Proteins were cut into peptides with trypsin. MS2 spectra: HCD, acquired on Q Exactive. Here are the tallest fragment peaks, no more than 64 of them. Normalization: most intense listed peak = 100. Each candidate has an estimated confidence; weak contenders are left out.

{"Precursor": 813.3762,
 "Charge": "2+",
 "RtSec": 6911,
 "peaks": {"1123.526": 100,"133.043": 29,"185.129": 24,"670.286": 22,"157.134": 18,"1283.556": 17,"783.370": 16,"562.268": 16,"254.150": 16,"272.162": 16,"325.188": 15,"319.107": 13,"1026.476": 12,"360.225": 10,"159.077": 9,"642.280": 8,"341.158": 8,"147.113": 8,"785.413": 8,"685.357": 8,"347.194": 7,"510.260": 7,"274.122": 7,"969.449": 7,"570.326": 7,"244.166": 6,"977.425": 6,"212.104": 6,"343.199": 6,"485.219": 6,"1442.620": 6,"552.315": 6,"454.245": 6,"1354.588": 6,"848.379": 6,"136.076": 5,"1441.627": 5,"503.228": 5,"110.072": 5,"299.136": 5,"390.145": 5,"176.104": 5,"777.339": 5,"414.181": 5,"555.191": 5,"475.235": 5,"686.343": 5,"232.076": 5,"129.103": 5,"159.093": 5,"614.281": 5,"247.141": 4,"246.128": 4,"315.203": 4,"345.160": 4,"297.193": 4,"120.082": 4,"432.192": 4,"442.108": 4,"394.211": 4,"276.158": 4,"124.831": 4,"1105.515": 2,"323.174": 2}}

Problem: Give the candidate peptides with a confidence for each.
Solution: LASAC[Carbamidomethyl]PGWIC[Carbamidomethyl]YAEK
ID confidence: near certain
Other contenders: none found

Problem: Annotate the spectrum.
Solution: y_1-H2O = 129.103, imm. C(cam) = 133.043, imm. Y = 136.076, y_1 = 147.113, a_2 = 157.134, int. AS = 159.077, imm. W = 159.093, b_2 = 185.129, int. AC[Carbamidomethyl] = 232.076, a_3 = 244.166, int. IC[Carbamidomethyl]-CO = 246.128, b_3-H2O = 254.150, b_3 = 272.162, int. IC[Carbamidomethyl] = 274.122, y_2 = 276.158, a_4 = 315.203, int. SAC[Carbamidomethyl] = 319.107, b_4-H2O = 325.188, b_4 = 343.199, y_3 = 347.194, int. ASAC[Carbamidomethyl] = 390.145, int. PGWI = 454.245, a_5 = 475.235, b_5-H2O = 485.219, b_5 = 503.228, y_4 = 510.260, y_9++ = 562.268, int. PGWIC[Carbamidomethyl] = 614.281, y_10++ = 642.280, y_5 = 670.286, int. PGWIC[Carbamidomethyl]Y = 777.339, y_6 = 783.370, y_7 = 969.449, y_8 = 1026.476, y_9-H2O = 1105.515, y_9 = 1123.526, y_10 = 1283.556, y_11 = 1354.588, y_12 = 1441.627, y_12 isotope = 1442.620

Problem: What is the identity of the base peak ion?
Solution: The signal at m/z 1123.526 is annotated y_9: the last 9 residues (PGWICYAEK), charge 1+.

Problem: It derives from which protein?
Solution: Cytosolic Fe-S cluster assembly factor narfl (narfl, A2RRV9, Danio rerio), residues 120 to 133 (shared; other genes: 4).

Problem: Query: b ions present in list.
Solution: b2, b3, b4 and b5.

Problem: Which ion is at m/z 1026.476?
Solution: The peak at m/z 1026.476 is the ion y_8, which here means the last 8 residues (GWICYAEK), charge 1+.